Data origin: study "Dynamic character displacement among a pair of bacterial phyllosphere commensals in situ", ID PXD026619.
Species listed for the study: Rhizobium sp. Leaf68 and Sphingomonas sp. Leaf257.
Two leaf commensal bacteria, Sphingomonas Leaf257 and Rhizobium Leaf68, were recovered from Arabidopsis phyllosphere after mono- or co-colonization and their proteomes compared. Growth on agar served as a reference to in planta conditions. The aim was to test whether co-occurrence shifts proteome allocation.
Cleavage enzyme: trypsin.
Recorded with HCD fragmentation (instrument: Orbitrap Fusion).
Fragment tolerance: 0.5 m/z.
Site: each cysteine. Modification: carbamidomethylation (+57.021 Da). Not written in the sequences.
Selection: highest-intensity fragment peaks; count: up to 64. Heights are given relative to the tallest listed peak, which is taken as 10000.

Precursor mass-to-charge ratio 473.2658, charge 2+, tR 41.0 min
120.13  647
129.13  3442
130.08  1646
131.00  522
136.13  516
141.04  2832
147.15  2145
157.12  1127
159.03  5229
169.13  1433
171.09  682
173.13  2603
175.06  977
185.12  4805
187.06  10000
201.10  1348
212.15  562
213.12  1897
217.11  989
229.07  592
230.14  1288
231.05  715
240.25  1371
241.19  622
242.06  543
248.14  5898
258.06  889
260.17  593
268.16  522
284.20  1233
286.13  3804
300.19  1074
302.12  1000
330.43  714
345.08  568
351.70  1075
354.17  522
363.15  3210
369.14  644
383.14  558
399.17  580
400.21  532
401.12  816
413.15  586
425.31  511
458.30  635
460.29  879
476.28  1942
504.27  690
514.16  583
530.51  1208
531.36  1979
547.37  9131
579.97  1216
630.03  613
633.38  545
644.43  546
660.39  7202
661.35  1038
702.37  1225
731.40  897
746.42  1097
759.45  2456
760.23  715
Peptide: GEVLAIDTK
Match confidence: 0.99
Modified residues: none; Monoisotopic mass: 944.5179 Da; Precursor mass error: -0.9 ppm; Explained intensity: 57%; Bond coverage: 7 of 8; Order not shown by the fragments: G1-E2
Matched peaks: 129.13 -> y1-H2O; 147.15 -> y1; 159.03 -> a2; 169.13 -> b2-H2O; 187.06 -> b2; 230.14 -> y2-H2O; 248.14 -> y2; 258.06 -> a3; 268.16 -> b3-H2O; 286.13 -> b3; 345.08 -> y3-H2O; 363.15 -> y3; 399.17 -> b4; 458.30 -> y4-H2O; 476.28 -> y4; 547.37 -> y5; 660.39 -> y6; 661.35 -> y6 13C; 759.45 -> y7